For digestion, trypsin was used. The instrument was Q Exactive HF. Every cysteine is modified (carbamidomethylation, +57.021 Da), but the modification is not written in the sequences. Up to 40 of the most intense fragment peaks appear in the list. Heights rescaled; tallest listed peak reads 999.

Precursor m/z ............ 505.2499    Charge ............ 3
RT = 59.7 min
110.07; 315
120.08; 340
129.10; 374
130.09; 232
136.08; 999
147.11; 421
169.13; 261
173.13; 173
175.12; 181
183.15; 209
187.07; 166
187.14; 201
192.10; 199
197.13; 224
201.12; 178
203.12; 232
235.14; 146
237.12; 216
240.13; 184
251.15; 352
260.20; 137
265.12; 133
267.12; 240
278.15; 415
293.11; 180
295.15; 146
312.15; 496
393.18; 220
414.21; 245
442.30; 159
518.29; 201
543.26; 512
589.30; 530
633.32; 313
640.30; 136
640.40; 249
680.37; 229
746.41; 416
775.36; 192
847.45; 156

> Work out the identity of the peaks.
mz,ion
147.11,y1
278.15,y2
393.18,y3
589.30,y5
295.15,y5^2+
775.36,y7
251.15,b2
414.21,b3
543.26,b4
640.30,b5
129.10,y1-H2O
130.09,y1-NH3
169.13,internal PV-CO
187.07,internal GE
197.13,internal PV
265.12,internal YE-CO
293.11,internal YE
312.15,internal PVD
110.07,imm(H)
136.08,imm(Y)

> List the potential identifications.
LHYEPVGEPVDMK - 99%

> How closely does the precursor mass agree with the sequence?
Compared with the calculated m/z (505.2500), the error amounts to -0.3 ppm.